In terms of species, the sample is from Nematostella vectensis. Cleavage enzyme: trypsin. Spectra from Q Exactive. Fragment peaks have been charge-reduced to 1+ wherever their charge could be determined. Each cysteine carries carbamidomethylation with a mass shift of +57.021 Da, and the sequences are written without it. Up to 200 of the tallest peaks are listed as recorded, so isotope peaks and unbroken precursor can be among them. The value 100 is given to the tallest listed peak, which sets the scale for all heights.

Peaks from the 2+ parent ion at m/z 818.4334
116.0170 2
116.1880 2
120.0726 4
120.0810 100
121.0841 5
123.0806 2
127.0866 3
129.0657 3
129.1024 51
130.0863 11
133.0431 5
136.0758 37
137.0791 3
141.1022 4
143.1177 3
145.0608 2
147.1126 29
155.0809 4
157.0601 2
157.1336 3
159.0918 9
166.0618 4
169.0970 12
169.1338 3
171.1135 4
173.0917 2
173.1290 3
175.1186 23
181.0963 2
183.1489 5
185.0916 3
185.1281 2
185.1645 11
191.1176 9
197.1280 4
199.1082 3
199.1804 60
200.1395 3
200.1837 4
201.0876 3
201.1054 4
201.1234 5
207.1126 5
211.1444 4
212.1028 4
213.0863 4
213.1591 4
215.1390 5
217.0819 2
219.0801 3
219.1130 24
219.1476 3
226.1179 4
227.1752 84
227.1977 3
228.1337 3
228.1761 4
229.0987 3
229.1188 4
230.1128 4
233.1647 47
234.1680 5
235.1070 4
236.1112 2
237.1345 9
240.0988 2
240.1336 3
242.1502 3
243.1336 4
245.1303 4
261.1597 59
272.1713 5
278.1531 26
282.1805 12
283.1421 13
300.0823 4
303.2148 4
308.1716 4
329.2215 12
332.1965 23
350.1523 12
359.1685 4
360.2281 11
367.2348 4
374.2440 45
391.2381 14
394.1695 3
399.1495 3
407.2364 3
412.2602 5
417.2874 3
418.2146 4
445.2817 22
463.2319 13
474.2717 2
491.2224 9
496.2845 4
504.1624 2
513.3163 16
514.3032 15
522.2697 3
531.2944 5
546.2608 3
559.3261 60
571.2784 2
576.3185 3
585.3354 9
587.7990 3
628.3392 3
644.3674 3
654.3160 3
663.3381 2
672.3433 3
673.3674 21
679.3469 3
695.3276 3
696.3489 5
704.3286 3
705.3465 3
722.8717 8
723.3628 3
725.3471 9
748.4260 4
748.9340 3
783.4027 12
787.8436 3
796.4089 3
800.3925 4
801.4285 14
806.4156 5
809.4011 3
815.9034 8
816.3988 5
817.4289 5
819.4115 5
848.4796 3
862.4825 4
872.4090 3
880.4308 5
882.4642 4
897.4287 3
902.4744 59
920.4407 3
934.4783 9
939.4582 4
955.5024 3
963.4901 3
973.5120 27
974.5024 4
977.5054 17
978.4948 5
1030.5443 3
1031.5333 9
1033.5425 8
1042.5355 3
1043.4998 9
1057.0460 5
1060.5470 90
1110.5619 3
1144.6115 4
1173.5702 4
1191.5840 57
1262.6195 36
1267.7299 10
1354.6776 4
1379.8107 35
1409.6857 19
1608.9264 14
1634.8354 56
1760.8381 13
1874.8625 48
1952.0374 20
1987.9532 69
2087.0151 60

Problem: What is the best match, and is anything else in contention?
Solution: LLFAMSATQNPALMK [99%]

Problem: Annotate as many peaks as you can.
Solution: y1 +K 147.1126, y2 +M 278.1531, y3 +L 391.2381, y5 +PA 559.3261, y6 +N 673.3674, y7 +Q 801.4285, y8 +T 902.4744, y9 +A 973.5120, y10 +S 1060.5470, y11 +M 1191.5840, y12 +A 1262.6195, y13 +F 1409.6857, y13++ 705.3465, b2 +LL 227.1752, b3 +F 374.2440, b4 +A 445.2817, b5 +M 576.3185, b9 963.4901, y1-H2O 129.1024, y1-NH3 130.0863, y9-H2O 955.5024, y10-H2O 1042.5355, y11-H2O 1173.5702, y13-H2O++ 696.3489, a2 199.1804, a4 417.2874, internal-PA-CO 141.1022, internal-AT-H2O 155.0809, internal-AL-CO 157.1336, internal-PA 169.0970, internal-AT 173.0917, internal-AL 185.1281, internal-FA-CO 191.1176, internal-NP 212.1028, internal-MS 219.0801, internal-FA 219.1130, internal-TQ 230.1128, internal-LF-CO 233.1647, internal-LM 245.1303, internal-LF 261.1597, internal-PAL 282.1805, internal-NPA 283.1421, internal-LFA 332.1965, internal-FAM 350.1523, imm. F 120.0810, imm. F isotope 121.0841, a2 isotope 200.1837, b2 isotope 228.1761, internal-LF-CO isotope 234.1680

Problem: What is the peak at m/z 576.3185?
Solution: You are looking at b5 at m/z 576.3185, which corresponds to the first 5 residues (LLFAM), charge 1+.